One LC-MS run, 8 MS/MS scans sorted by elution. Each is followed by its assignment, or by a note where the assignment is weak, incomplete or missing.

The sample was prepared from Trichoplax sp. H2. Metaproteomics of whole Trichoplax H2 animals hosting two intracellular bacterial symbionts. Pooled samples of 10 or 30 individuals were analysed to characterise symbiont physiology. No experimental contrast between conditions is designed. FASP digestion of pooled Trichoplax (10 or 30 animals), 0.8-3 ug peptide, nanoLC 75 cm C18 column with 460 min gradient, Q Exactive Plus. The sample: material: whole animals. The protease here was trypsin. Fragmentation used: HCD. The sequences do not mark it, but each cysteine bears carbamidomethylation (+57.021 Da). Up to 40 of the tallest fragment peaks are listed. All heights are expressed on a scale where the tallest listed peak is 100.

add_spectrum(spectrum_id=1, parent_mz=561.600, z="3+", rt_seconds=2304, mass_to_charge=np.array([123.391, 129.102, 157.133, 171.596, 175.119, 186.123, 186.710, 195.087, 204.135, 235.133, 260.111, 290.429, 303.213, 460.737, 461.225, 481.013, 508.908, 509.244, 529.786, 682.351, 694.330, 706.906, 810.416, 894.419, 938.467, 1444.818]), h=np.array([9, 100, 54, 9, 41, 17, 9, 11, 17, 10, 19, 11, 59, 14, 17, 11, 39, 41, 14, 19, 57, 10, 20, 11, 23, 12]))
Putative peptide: unidentified

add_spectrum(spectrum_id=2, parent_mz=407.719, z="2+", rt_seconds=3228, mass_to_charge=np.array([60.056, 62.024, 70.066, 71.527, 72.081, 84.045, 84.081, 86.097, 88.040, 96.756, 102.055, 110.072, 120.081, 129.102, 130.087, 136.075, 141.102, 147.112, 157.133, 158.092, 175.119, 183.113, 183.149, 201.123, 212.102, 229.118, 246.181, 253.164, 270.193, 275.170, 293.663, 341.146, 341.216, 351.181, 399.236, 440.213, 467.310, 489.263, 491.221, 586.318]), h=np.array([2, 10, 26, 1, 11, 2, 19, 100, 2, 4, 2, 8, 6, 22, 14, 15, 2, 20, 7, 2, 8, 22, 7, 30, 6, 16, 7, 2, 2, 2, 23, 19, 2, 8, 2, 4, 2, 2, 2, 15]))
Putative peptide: LDPNEVK
Assignment confidence: highly likely, 90%
Lower-ranked matches: none
Intensity explained: 75%
Annotated peaks: immonium P at 70.066, immonium V at 72.081, immonium E-H2O at 84.045, immonium K-NH3 at 84.081, immonium L/I at 86.097, immonium D at 88.040, immonium E at 102.055, y1-H2O at 129.102, y1-NH3 at 130.087, y1 at 147.112, a2 at 201.123, internal-PN at 212.102, b2 at 229.118, y2 at 246.181, y5++ at 293.663, internal-PNE at 341.146, b4 at 440.213, y4 at 489.263, y5 at 586.318

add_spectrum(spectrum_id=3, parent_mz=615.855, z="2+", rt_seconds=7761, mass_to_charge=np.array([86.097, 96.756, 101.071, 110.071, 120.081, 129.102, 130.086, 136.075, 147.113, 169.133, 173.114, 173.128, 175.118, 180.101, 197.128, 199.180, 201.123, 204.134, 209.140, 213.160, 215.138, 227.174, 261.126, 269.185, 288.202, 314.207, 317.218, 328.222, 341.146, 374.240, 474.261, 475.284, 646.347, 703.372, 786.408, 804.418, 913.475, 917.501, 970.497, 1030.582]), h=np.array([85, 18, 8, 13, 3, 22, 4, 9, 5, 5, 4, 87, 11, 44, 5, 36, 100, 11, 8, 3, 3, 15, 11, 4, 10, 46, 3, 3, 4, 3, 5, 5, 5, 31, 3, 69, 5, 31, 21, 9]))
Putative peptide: none found

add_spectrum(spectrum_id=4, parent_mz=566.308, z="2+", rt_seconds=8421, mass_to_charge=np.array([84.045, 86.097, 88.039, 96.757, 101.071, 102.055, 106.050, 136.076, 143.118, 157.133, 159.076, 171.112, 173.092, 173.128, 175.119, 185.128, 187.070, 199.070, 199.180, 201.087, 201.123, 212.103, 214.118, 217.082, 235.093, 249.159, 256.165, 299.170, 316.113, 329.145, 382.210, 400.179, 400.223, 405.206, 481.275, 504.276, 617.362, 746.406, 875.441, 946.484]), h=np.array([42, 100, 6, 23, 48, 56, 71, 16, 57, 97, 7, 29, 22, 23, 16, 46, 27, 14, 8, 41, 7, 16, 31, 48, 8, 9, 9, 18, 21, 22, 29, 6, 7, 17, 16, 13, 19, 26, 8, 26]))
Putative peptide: AIAEELVTER picked at isotope +1
Assignment confidence: highly likely, 90%
Lower-ranked matches: none
Intensity explained: 43%
Annotated peaks: immonium E-H2O at 84.045, immonium L/I at 86.097, immonium E at 102.055, a2 at 157.133, y1 at 175.119, b2 at 185.128, b3 at 256.165, y3 at 405.206, y4 at 504.276, y5 at 617.362, y6 at 746.406, y7 at 875.441, y8 at 946.484

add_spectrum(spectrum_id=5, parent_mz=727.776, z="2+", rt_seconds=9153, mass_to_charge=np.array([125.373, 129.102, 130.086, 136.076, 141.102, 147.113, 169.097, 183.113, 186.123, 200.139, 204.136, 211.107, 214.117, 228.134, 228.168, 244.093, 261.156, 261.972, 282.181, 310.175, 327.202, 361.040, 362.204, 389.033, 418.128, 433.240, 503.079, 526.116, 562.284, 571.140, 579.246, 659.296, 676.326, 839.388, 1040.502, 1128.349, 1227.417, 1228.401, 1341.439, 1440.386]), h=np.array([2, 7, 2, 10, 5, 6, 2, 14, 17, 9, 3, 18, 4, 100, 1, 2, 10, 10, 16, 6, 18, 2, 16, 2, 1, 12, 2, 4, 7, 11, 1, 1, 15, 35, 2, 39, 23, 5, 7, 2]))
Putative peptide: not identified

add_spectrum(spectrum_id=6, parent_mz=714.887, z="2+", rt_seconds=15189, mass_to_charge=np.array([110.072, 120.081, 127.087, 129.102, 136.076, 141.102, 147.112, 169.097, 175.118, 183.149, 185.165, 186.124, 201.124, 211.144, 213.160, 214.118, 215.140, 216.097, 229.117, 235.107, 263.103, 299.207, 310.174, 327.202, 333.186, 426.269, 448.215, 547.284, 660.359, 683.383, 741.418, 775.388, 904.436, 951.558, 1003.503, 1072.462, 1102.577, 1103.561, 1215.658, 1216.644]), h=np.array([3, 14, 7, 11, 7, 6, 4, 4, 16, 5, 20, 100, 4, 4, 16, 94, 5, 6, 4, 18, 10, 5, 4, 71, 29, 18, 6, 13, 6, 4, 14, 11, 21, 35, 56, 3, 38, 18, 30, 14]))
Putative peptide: unknown

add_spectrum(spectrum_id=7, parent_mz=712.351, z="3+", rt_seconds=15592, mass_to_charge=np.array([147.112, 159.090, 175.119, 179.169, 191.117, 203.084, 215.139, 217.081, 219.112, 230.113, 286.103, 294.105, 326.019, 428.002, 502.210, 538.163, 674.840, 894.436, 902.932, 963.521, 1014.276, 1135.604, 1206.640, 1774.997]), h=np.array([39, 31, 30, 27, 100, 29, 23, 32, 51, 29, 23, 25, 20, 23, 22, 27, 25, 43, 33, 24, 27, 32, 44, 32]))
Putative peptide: none found

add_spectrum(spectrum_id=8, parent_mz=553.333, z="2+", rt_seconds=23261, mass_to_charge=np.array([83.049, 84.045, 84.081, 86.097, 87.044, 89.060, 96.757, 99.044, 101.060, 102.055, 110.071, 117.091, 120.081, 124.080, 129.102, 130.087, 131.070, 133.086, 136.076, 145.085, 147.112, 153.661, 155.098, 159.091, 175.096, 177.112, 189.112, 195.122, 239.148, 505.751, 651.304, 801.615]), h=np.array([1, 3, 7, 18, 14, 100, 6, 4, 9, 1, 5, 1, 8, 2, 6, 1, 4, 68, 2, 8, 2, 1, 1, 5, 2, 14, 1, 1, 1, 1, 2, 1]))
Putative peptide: unassigned